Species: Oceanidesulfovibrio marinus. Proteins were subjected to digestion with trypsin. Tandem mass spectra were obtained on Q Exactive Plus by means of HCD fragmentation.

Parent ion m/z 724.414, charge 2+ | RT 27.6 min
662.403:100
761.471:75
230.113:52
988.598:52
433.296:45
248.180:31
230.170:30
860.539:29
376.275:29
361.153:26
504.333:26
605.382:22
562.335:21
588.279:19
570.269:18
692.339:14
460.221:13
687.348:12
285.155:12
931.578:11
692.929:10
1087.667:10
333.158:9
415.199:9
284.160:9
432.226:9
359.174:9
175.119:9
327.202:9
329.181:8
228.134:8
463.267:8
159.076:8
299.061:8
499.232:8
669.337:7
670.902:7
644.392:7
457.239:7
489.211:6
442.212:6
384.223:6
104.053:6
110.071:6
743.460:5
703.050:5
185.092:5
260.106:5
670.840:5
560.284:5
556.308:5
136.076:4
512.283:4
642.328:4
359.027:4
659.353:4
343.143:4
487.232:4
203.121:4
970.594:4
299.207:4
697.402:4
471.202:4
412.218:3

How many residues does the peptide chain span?
Length: 14 residues.

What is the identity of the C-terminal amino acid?
Lysine (K).

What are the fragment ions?
376.275 y1; 433.296 y2; 504.333 y3; 605.382 y4; 662.403 y5; 761.471 y6; 860.539 y7; 931.578 y8; 988.598 y9; 1087.667 y10; 159.076 b2; 230.113 b3; 361.153 b4; 460.221 b5; 588.279 b7; 687.348 b8; 644.392 y5-H2O; 743.460 y6-H2O; 970.594 y9-H2O; 343.143 b4-H2O; 442.212 b5-H2O; 499.232 b6-H2O; 570.269 b7-H2O; 669.337 b8-H2O; 333.158 a4; 432.226 a5; 560.284 a7; 659.353 a8; 228.134 int. VGA; 260.106 int. GAM; 327.202 int. VGAV; 329.181 int. VGTA; 359.174 int. GAMV; 104.053 M immonium; 230.170 cleaved tag

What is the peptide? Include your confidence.
1. TGAMVGAVVGTAGK[TMT6plex], 0.99

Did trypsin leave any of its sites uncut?
None were missed.